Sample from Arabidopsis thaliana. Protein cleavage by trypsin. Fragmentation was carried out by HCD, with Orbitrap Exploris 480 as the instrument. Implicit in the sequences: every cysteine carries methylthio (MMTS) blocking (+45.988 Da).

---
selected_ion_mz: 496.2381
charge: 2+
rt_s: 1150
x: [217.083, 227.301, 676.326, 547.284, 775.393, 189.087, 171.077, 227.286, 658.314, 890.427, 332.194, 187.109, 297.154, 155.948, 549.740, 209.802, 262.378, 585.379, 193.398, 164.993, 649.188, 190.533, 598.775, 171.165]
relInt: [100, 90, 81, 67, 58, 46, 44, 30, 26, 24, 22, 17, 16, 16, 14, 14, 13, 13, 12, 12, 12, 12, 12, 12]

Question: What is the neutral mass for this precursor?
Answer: The m/z less the proton mass (1.00728), all multiplied by 2, is 990.462 Da.

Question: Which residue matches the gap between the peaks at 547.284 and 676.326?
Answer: The match is glutamate (E): gap 129.042, residue mass 129.043.

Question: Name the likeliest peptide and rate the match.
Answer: TDVESQNAK - very strong

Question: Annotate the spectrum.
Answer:
  189.087 a2
  217.083 b2
  332.194 y3
  547.284 y5
  658.314 y6-H2O
  676.326 y6
  775.393 y7
  890.427 y8